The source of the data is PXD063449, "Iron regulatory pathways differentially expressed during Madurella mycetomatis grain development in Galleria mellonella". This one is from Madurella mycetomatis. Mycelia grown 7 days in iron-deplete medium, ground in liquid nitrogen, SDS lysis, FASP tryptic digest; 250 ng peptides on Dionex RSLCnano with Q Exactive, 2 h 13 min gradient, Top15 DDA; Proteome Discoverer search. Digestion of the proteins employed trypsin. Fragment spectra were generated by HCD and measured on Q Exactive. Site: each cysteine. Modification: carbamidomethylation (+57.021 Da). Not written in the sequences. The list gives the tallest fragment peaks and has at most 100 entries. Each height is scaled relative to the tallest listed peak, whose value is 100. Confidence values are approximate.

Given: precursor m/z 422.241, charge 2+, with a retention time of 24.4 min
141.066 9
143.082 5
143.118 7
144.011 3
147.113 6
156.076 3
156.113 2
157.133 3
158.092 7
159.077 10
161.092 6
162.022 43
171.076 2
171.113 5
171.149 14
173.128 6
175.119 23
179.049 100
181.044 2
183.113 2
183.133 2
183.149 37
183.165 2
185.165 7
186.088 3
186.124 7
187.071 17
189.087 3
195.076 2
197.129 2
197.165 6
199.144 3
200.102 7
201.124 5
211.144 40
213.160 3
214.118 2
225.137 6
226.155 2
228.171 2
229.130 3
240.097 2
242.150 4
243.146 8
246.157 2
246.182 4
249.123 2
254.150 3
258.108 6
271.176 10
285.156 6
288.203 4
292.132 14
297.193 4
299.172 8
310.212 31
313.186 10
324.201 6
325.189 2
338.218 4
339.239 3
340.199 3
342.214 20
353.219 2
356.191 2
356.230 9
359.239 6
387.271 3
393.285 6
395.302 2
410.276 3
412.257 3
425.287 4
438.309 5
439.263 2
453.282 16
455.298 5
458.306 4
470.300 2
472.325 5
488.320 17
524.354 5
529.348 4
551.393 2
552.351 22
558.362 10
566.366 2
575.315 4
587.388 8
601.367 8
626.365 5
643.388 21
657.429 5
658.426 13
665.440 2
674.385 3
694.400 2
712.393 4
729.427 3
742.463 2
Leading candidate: GGKPIVIC (98%)
Monoisotopic mass: 842.4684 Da | Share of listed intensity explained: 28% | Cleavages seen: 6 of 7 | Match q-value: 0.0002 | Precursor neutral mass: 842.467 Da
Peaks accounted for:
  179.049 y1
  310.212 internal-PIV
  552.351 b6
  453.282 b5
  292.132 y2
  243.146 b3
  225.137 b3-H2O
  438.309 internal-KPIV
  524.354 a6
  425.287 a5
  729.427 y6
  340.199 b4
  339.239 internal-KPI
  665.440 b7